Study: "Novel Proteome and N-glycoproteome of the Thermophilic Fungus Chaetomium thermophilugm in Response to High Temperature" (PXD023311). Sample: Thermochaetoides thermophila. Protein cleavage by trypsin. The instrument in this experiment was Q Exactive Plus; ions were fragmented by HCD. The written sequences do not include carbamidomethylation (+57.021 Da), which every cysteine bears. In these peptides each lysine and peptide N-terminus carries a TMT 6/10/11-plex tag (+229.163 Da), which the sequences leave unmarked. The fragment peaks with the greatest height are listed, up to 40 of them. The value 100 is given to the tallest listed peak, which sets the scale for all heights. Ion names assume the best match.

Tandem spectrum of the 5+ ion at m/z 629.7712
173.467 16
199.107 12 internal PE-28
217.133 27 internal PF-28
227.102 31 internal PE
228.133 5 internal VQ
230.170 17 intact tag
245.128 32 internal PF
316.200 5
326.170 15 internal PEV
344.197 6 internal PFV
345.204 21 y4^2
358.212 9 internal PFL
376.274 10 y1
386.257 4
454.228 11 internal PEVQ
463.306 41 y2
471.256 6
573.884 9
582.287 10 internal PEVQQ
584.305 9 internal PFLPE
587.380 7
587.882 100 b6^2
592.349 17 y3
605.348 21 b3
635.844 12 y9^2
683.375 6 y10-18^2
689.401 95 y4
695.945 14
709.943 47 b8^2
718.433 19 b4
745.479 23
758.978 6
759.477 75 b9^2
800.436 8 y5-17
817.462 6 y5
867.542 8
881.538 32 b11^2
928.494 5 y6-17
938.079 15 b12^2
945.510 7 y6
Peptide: FLDLVKPFVPFLPEVQQPESK (near certain, 99%)
Modifications: only the fixed ones | Chemical formula: C143[13C]12H241N28[15N]3O37 | Monoisotopic mass: 3143.8243 Da | Backbone bonds with an ion: 13 of 20 | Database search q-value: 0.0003 | Taxon: Chaetomium thermophilum | Stretches of unproven order: F1-D3, V5-K6, P7-F8, P10-F11, P13-V15